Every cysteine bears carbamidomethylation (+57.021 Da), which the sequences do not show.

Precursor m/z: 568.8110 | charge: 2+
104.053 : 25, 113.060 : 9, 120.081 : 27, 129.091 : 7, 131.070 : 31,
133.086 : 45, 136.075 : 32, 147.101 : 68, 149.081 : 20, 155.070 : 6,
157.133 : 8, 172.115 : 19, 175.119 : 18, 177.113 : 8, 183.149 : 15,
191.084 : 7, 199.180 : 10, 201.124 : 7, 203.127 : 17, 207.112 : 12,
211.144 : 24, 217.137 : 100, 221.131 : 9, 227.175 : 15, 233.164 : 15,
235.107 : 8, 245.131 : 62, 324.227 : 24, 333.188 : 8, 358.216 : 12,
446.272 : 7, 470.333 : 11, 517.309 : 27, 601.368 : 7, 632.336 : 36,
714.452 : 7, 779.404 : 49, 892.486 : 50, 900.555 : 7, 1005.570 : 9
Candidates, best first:
#1 MLLFDALSAR	0.99
Mods: none
Precursor mass error: +1.3 ppm
Cleavages seen: 8 of 9
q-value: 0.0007
Peak labels: 104.053 is imm. M; 120.081 is imm. F; 175.119 is y1; 199.180 is int. LL-28; 201.124 is int. LS; 217.137 is a2; 227.175 is int. LL; 245.131 is b2; 333.188 is y3; 358.216 is b3; 446.272 is y4; 517.309 is y5; 632.336 is y6; 779.404 is y7; 892.486 is y8; 1005.570 is y9

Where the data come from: The sample analysed here came from Arabidopsis thaliana. Sample conditions: material: anthers; time: flower stage 12-15; genotype: QQS overexpression (35S:QQS-GFP); extract: anti-GFP immunoprecipitation. The enzyme used for digestion was trypsin. Run on LTQ, fragmented with HCD.